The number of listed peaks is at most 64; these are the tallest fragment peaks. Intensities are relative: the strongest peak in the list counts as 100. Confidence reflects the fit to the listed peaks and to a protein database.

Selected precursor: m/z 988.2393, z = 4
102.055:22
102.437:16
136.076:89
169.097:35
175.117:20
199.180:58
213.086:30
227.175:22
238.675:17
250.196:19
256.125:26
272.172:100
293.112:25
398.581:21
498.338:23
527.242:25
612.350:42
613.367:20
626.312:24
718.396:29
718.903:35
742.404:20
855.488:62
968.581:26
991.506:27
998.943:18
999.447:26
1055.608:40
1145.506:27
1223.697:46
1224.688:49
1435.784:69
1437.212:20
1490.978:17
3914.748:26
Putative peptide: LIPASAEAVQAEDAEHAGAVYEYEPDPASILEDLIPR
Assignment confidence: probable
Runners-up: n/a
Modifications: none
Calculated mass: 3948.9269 Da
Matched intensity: 72%
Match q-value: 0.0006
Taxon: Rhizobium johnstonii
Stretches of unproven order: P3-E24, P25-D26, P27-A28
Peak assignments:
ion	m/z
y1	175.12
y2	272.17
y4	498.34
y5	613.37
y6	742.40
y7	855.49
y8	968.58
y9	1055.61
y11	1223.70
y11++	612.35
y13	1435.78
y13++	718.40
b2	227.18
a2	199.18
int PA	169.10
int PD	213.09
int YE	293.11
int PASAEA	527.24
E immonium	102.06
Y immonium	136.08
y13++ M+1	718.90

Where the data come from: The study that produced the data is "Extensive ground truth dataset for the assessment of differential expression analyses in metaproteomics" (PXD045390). Digestion: trypsin. Which instrument and fragmentation? Orbitrap Exploris 480 and HCD.